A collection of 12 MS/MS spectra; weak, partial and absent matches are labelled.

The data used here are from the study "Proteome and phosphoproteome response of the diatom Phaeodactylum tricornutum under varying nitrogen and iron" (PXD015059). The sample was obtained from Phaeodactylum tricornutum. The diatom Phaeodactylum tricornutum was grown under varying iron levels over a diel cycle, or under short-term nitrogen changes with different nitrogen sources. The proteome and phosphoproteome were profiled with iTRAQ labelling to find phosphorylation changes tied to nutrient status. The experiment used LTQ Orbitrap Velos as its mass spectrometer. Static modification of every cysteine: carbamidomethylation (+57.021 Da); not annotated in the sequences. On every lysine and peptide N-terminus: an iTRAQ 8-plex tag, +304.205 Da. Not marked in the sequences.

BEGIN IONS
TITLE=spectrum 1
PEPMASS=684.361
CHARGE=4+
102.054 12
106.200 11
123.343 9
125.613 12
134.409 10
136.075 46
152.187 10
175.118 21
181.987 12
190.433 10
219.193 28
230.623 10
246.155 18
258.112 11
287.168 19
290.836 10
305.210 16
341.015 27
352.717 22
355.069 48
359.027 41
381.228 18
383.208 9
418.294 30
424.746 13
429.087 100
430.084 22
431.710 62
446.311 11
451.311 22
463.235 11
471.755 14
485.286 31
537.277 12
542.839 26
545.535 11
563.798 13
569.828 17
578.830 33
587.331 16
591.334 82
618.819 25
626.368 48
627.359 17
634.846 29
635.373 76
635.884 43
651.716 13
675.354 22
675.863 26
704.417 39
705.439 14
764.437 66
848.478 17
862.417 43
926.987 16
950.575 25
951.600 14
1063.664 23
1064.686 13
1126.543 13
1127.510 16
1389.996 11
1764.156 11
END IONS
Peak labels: no ion series assigned
Peptide call: unidentified

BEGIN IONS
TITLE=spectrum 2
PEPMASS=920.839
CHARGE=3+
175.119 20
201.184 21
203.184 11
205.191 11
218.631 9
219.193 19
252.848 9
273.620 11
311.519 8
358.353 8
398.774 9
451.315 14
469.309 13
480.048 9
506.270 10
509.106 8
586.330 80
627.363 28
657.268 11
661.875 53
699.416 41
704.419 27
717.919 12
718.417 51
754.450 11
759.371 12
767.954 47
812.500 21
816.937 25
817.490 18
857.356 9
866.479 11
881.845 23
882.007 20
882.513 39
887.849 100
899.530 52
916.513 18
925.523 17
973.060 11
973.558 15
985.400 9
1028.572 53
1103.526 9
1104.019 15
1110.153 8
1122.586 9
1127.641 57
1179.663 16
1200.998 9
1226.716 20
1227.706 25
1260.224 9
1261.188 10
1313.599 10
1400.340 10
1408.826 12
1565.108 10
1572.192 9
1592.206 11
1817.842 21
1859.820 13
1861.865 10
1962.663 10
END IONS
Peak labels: 175.119 y1, 586.330 y5, 699.416 y6, 812.500 y7, 899.530 y8, 1028.572 y9, 1127.641 y10, 1226.716 y11, 627.363 b6 2+, 816.937 b9 2+, 866.479 b10 2+, 882.513 y8-NH3, 506.270 y9-NH3 2+, 1408.826 y13-H3PO4, 661.875 b7-H3PO4 2+, 718.417 b8-H3PO4 2+, 767.954 b9-H3PO4 2+, 817.490 b10-H3PO4 2+, 882.007 b11-H3PO4 2+, 925.523 b12-H3PO4 2+, 887.849 p-H3PO4 3+, 1227.706 y11 isotope
Peptide call: SKINSDS(ph)IVVESILPVNTR as its M+1 isotope
Estimated confidence: firm

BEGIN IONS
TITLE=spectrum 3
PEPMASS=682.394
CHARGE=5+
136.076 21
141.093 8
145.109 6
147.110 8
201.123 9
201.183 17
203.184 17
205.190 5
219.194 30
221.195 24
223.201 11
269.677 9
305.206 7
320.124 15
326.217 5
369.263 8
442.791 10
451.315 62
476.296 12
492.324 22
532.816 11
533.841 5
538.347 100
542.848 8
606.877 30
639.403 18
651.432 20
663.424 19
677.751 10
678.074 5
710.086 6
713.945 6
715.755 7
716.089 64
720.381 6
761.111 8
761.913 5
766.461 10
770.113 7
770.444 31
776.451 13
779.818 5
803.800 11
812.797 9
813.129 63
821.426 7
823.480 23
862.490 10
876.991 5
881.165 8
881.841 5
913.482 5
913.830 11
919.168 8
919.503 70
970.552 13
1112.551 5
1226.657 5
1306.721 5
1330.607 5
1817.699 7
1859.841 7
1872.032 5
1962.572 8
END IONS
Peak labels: 451.315 y1, 538.347 y2, 269.677 y2 2+, 651.432 y3, 326.217 y3 2+, 766.461 y4, 823.480 y5, 970.552 y6, 369.263 b1 2+, 442.791 b2 2+, 492.324 b3 2+, 542.848 b4 2+, 606.877 b5 2+, 663.424 b6 2+, 713.945 b7 2+, 639.403 b9 3+, 677.751 b10 3+, 716.089 b11 3+, 770.444 b12 3+, 813.129 b13 3+, 881.165 b15 3+, 919.503 b16 3+, 533.841 b4-H2O 2+, 201.123 internal-VT, 320.124 internal-FGD, 720.381 internal-GKDD, 136.076 Y immonium
Peptide call: KFVTQLTGKDDYQFGDLSK as its M+1 isotope
Estimated confidence: firm

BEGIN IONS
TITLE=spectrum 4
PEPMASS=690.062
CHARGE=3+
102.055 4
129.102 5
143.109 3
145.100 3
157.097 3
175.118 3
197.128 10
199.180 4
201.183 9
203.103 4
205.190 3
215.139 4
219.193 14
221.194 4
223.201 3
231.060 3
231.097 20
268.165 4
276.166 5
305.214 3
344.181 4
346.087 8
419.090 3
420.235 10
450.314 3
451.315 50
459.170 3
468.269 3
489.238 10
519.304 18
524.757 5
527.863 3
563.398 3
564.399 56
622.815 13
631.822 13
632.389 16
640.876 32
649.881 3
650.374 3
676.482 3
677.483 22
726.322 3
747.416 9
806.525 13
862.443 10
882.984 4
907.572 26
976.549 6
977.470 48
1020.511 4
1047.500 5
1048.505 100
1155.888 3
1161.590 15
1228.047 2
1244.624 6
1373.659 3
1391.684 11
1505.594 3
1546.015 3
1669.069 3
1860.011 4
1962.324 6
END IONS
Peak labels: 451.315 y1, 564.399 y2, 677.483 y3, 806.525 y4, 907.572 y5, 420.235 b1, 519.304 b2, 632.389 b3, 747.416 b4, 862.443 b5, 977.470 b6, 1048.505 b7, 1161.590 b8, 1391.684 b10, 1244.624 b9-H2O, 1373.659 b10-H2O, 1020.511 a7, 197.128 internal-IT-H2O, 203.103 internal-TE-CO, 215.139 internal-IT, 231.060 internal-DD, 231.097 internal-TE, 344.181 internal-ITE, 346.087 internal-DDD, 459.170 internal-LDDD, 102.055 E immonium, 305.214 tag ion
Peptide call: DVLDDDAITEIIK
Estimated confidence: firm

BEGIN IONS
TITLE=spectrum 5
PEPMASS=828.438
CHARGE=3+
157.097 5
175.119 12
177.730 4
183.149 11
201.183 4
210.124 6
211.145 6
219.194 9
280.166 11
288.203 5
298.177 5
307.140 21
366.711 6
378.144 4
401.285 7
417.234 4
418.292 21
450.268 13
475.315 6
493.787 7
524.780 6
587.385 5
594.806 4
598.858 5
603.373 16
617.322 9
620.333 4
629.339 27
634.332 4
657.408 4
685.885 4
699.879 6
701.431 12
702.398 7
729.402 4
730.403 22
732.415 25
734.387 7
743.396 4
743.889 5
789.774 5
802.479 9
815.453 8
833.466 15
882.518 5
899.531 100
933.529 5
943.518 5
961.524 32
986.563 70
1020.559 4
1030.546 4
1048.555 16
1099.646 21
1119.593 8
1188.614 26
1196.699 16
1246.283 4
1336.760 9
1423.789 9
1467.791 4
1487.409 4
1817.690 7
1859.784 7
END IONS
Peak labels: 175.119 y1, 288.203 y2, 401.285 y3, 587.385 y5, 701.431 y6, 802.479 y7, 899.531 y8, 450.268 y8 2+, 986.563 y9, 493.787 y9 2+, 1099.646 y10, 1196.699 y11, 598.858 y11 2+, 418.292 b1, 475.315 b2, 603.373 b3, 732.415 b4, 833.466 b5, 961.524 b6, 1048.555 b7, 1119.593 b8, 1336.760 y13-H3PO4, 1423.789 y14-H3PO4, 815.453 b5-H2O, 943.518 b6-H2O, 1030.546 b7-H2O, 1188.614 b9-H3PO4, 933.529 a6, 1020.559 a7, 183.149 internal-PL-CO, 211.145 internal-PL, 280.166 internal-PLS-H2O, 298.177 internal-PLS, 378.144 internal-S(ph)PL
Peptide call: LGQETQSAS(ph)PLSPTNSVLLR as its M+1 isotope
Estimated confidence: firm

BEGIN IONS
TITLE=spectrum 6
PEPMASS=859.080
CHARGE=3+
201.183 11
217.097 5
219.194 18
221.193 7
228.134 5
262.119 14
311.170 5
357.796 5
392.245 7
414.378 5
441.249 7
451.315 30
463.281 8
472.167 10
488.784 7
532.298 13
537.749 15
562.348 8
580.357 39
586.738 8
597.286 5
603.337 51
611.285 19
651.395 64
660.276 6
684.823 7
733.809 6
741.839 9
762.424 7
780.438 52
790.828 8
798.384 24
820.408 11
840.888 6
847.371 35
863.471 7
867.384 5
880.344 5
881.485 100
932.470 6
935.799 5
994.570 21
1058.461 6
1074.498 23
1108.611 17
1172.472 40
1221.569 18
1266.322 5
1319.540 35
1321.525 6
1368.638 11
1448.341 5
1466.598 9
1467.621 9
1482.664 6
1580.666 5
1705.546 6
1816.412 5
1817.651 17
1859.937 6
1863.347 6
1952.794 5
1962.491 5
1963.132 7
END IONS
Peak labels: no ion series assigned
Peptide call: unidentified

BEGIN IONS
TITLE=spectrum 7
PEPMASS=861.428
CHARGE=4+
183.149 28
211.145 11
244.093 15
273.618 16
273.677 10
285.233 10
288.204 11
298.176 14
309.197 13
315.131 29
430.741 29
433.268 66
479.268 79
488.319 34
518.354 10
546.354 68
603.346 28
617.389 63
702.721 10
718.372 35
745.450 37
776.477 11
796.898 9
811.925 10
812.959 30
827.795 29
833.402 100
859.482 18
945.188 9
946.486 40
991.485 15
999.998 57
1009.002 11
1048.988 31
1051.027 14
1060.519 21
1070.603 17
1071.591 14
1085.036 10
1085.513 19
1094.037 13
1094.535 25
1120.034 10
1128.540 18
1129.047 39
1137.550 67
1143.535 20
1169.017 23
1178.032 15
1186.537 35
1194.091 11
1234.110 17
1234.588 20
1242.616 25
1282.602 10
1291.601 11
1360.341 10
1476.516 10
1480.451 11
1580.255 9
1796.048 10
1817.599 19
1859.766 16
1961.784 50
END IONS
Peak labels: no ion series assigned
Peptide call: no peptide assigned

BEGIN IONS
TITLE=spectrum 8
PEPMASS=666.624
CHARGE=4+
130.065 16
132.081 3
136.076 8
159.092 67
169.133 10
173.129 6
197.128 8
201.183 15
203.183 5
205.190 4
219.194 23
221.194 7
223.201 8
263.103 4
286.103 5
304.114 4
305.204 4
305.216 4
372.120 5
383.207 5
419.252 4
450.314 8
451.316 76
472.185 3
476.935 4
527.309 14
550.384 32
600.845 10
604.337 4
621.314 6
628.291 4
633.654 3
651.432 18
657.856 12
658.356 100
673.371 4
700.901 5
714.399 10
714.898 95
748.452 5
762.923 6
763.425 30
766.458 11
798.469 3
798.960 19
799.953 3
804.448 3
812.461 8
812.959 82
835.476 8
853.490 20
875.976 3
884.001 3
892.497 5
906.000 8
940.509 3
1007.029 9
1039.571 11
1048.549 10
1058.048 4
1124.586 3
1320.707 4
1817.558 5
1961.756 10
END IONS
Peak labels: 451.316 y1, 550.384 y2, 651.432 y3, 766.458 y4, 853.490 y5, 1039.571 y6, 419.252 b1, 621.314 b3, 527.309 b4 2+, 600.845 b5 2+, 658.356 b6 2+, 714.898 b7 2+, 763.425 b8 2+, 812.959 b9 2+, 906.000 b10 2+, 1007.029 b12 2+, 748.452 y4-H2O, 835.476 y5-H2O, 804.448 b9-NH3 2+, 940.509 b11-H2O 2+, 1048.549 b13-H2O 2+, 169.133 internal-PV-CO, 197.128 internal-PV, 263.103 internal-FD, 286.103 internal-SDT-H2O, 304.114 internal-SDT, 383.207 internal-PVW, 159.092 W immonium, 305.216 tag ion
Peptide call: NSDKFDLPVWSDTVK
Estimated confidence: firm

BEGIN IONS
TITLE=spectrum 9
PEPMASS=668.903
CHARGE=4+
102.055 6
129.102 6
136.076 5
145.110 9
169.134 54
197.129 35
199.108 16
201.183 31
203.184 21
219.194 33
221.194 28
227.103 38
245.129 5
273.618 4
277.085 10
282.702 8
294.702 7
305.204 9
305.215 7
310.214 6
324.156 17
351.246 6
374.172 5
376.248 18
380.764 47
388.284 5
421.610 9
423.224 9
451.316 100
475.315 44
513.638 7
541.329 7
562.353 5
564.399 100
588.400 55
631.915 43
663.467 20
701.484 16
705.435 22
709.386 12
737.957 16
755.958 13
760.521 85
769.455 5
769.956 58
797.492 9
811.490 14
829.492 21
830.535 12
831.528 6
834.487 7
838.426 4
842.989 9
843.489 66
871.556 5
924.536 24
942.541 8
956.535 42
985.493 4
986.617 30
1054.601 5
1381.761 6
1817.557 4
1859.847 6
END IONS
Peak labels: 451.316 y1, 564.399 y2, 282.702 y2 2+, 663.467 y3, 760.521 y4, 380.764 y4 2+, 986.617 y6, 376.248 b1, 475.315 b2, 588.400 b3, 701.484 b4, 631.915 b6 2+, 705.435 b7 2+, 769.956 b8 2+, 843.489 b9 2+, 956.535 b11 2+, 1054.601 b13 2+, 871.556 y5-H2O, 834.487 b9-H2O 2+, 169.134 internal-PV-CO, 197.129 internal-PV, 199.108 internal-PE-CO, 227.103 internal-PE, 245.129 internal-FP, 277.085 internal-M(ox)E, 310.214 internal-PVI, 324.156 internal-PEP, 374.172 internal-EFP, 423.224 internal-PEPV, 562.353 internal-EK, 709.386 internal-EKM(ox), 838.426 internal-EKM(ox)E, 102.055 E immonium, 305.215 tag ion
Peptide call: AVILEKM(ox)EFPEPVIK as its M+1 isotope
Estimated confidence: firm

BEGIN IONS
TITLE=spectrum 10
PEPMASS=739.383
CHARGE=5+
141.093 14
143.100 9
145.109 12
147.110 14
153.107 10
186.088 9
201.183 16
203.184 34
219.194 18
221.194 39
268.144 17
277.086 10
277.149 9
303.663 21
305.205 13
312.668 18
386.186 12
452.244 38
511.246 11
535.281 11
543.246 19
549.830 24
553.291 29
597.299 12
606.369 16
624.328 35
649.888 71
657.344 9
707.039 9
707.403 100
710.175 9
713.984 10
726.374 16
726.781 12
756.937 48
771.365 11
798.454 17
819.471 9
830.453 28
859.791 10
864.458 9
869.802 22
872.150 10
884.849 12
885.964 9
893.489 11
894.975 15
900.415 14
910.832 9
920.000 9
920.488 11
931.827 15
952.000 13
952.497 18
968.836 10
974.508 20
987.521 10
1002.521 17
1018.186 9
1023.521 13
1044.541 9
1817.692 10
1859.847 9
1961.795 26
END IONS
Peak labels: 549.830 y6 2+, 606.369 y7 2+, 649.888 y8 2+, 707.403 y9 2+, 756.937 y10 2+, 830.453 y11 2+, 894.975 y12 2+, 952.000 y13 2+, 987.521 y14 2+, 1044.541 y15 2+, 869.802 y17 3+, 893.489 y18 3+, 974.508 y20 3+, 1023.521 y21 3+, 452.244 b1, 553.291 b2, 624.328 b3, 771.365 b4, 900.415 b5, 798.454 y11-CH4SO 2+, 885.964 y12-H2O 2+, 920.000 y13-CH4SO 2+, 535.281 b2-H2O, 726.374 p-CH4SO 5+, 186.088 internal-NA, 277.086 internal-M(ox)E, 920.488 y13-CH4SO 2+ isotope, 952.497 y13 2+ isotope
Peptide call: M(ox)TAM(ox)ENASKNANEM(ox)VDSLTLKYNR as its M+1 isotope
Estimated confidence: good

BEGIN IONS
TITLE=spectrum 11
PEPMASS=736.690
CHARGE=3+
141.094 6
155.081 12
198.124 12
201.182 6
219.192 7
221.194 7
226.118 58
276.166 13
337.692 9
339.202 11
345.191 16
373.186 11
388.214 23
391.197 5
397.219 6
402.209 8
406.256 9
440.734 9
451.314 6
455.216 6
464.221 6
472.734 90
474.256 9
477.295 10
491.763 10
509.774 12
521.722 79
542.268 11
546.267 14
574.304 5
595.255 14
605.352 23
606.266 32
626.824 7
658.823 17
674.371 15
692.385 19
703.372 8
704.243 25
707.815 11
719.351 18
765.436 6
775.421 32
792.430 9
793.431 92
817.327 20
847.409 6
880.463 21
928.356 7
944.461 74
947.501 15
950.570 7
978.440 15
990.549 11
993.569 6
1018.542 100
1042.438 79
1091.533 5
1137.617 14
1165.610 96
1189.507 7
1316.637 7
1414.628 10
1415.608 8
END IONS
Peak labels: 276.166 y2, 704.243 y6, 817.327 y7, 1042.438 y9, 521.722 y9 2+, 1189.507 y10, 595.255 y10 2+, 1414.628 y13, 707.815 y13 2+, 406.256 b1, 477.295 b2, 605.352 b3, 692.385 b4, 793.431 b5, 947.501 b7, 1018.542 b8, 1165.610 b9, 345.191 y3-H3PO4, 402.209 y4-H3PO4, 606.266 y6-H3PO4, 719.351 y7-H3PO4, 847.409 y8-H3PO4, 928.356 y8-NH3, 944.461 y9-H3PO4, 978.440 y9-CH4SO, 472.734 y9-H3PO4 2+, 1091.533 y10-H3PO4, 546.267 y10-H3PO4 2+, 1316.637 y13-H3PO4, 658.823 y13-H3PO4 2+, 674.371 b4-H2O, 775.421 b5-H2O, 765.436 a5, 990.549 a8, 1137.617 a9, 155.081 internal-PG, 198.124 internal-PQ-CO, 226.118 internal-PQ, 339.202 internal-PQI, 373.186 internal-FPQ, 1415.608 y13 isotope
Peptide call: TAQSTPGAFPQIGM(ox)GS(ph)TR as its M+1 isotope
Estimated confidence: good

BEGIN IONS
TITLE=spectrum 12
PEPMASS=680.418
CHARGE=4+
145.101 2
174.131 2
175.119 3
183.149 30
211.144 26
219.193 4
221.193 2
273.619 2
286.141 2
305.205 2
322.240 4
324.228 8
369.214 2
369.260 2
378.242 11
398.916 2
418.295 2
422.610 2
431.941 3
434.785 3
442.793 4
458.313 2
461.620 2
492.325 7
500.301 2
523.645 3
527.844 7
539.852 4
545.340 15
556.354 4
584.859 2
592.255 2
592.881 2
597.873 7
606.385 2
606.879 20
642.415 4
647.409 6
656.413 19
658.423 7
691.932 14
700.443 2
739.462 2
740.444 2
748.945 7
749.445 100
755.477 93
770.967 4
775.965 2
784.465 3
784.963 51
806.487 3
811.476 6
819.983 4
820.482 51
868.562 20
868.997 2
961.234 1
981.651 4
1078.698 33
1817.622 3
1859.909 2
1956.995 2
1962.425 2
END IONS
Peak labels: 175.119 y1, 458.313 y4, 545.340 y5, 658.423 y6, 755.477 y7, 378.242 y7 2+, 868.562 y8, 434.785 y8 2+, 981.651 y9, 1078.698 y10, 539.852 y10 2+, 369.260 b1 2+, 442.793 b2 2+, 492.325 b3 2+, 527.844 b4 2+, 556.354 b5 2+, 606.879 b6 2+, 656.413 b7 2+, 691.932 b8 2+, 749.445 b9 2+, 784.963 b10 2+, 820.482 b11 2+, 597.873 b6-H2O 2+, 647.409 b7-H2O 2+, 740.444 b9-H2O 2+, 775.965 b10-H2O 2+, 811.476 b11-H2O 2+, 183.149 internal-PI-CO, 211.144 internal-PI, 286.141 internal-VAD, 324.228 internal-PIL, 369.214 internal-PISA
Peptide call: KFVAGTVADAAPILPISAVLR as its M+1 isotope
Estimated confidence: firm